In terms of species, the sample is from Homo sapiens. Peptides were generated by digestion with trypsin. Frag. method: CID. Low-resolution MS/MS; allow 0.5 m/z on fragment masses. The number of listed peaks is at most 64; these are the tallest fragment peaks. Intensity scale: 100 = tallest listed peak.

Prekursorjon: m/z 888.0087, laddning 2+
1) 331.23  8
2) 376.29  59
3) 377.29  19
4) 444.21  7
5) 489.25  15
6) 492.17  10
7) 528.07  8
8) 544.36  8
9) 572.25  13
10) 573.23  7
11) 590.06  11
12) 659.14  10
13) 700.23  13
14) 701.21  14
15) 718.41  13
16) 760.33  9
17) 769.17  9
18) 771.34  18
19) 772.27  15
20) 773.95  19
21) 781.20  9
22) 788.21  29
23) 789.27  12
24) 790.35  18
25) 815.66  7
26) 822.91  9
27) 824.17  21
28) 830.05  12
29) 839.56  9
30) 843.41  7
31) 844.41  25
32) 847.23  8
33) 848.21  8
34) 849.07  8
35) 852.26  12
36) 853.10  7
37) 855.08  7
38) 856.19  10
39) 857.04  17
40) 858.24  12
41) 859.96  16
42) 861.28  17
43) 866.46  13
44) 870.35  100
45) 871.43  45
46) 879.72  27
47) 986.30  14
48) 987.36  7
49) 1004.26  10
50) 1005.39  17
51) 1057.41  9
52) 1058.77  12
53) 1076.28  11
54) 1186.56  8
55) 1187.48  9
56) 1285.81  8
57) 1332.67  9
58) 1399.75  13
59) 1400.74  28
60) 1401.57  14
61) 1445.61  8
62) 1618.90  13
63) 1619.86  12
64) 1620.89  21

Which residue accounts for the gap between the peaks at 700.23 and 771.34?
Peak-to-peak difference 71.11; matches alanine (A), residue mass 71.04.

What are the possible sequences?
#1 [TMT6plex]-TLQQASQAQVDK[TMT6plex]: 0.99

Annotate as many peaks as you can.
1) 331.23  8 b1
2) 376.29  59 y1
3) 377.29  19 y1 M+1
4) 444.21  7 b2
5) 489.25  15 unknown
6) 492.17  10 unknown
7) 528.07  8 unknown
8) 544.36  8 a3
9) 572.25  13 b3
10) 573.23  7 unknown
11) 590.06  11 y3
12) 659.14  10 unknown
13) 700.23  13 b4
14) 701.21  14 unknown
15) 718.41  13 y4
16) 760.33  9 unknown
17) 769.17  9 unknown
18) 771.34  18 b5
19) 772.27  15 unknown
20) 773.95  19 unknown
21) 781.20  9 unknown
22) 788.21  29 unknown
23) 789.27  12 unknown
24) 790.35  18 unknown
25) 815.66  7 unknown
26) 822.91  9 unknown
27) 824.17  21 unknown
28) 830.05  12 unknown
29) 839.56  9 unknown
30) 843.41  7 unknown
31) 844.41  25 unknown
32) 847.23  8 unknown
33) 848.21  8 unknown
34) 849.07  8 unknown
35) 852.26  12 unknown
36) 853.10  7 unknown
37) 855.08  7 unknown
38) 856.19  10 unknown
39) 857.04  17 unknown
40) 858.24  12 unknown
41) 859.96  16 unknown
42) 861.28  17 unknown
43) 866.46  13 unknown
44) 870.35  100 unknown
45) 871.43  45 unknown
46) 879.72  27 p-NH3++
47) 986.30  14 unknown
48) 987.36  7 unknown
49) 1004.26  10 y7
50) 1005.39  17 unknown
51) 1057.41  9 b8
52) 1058.77  12 unknown
53) 1076.28  11 unknown
54) 1186.56  8 y9-NH3
55) 1187.48  9 unknown
56) 1285.81  8 unknown
57) 1332.67  9 unknown
58) 1399.75  13 b11
59) 1400.74  28 unknown
60) 1401.57  14 unknown
61) 1445.61  8 unknown
62) 1618.90  13 unknown
63) 1619.86  12 unknown
64) 1620.89  21 unknown

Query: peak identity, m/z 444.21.
The identity of the m/z 444.21 peak is b2: the first 2 residues (TL), charge 1+.

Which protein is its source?
Importin subunit beta-1 (KPNB1, Q14974), residues 738 to 749.

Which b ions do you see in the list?
b1, b2, b3, b4, b5, b8 and b11.